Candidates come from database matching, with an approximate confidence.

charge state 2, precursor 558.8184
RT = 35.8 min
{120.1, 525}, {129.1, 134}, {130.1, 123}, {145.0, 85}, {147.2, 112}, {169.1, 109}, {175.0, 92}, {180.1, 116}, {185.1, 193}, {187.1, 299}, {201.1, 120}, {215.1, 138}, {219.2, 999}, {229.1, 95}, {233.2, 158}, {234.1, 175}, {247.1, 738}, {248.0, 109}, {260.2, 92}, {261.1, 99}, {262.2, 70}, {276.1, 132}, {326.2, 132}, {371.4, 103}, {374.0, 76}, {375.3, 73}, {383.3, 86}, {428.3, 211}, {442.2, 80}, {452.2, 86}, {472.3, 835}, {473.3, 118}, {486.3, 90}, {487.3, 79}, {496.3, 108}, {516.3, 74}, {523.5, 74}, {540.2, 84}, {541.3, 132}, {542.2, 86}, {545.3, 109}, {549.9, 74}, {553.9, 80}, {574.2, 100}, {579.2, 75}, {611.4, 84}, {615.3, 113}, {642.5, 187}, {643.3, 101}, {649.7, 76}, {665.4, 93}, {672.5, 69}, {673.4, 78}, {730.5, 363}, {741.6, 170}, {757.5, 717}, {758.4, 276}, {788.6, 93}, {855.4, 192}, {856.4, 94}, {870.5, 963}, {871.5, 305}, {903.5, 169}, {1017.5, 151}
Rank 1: VFIDGIPVEK
Posterior probability: 99%
Alternative assignments: none found
Error: -0.4 ppm
Intensity explained: 55%
Precursor neutral mass: 1115.622 Da
Ion assignments:
147.2,y1
276.1,y2
375.3,y3
472.3,y4
642.5,y6
757.5,y7
870.5,y8
1017.5,y9
247.1,b2
129.1,y1-18
229.1,b2-18
219.2,a2
549.9,precursor-18^2+
120.1,immonium F
473.3,y4 iso1
643.3,y6 iso1
758.4,y7 iso1
871.5,y8 iso1

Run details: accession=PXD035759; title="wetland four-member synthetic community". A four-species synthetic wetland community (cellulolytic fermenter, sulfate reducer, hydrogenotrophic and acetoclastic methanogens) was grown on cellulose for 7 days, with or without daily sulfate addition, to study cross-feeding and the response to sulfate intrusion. Recorded for this sample: organism: Ruminiclostridium cellulolyticum + Desulfovibrio vulgaris + Methanospirillum hungatei + Methanosaeta concilii; strain: H10 + Hildenborough + JF-1 + GP6; material: cells (quad-culture cell pellet); medium: modified VM medium with 10 g/L cellulose. Cleaved with trypsin. Spectra were recorded on LTQ Orbitrap Elite using HCD fragmentation. Fragment m/z values are accurate only to about 0.5.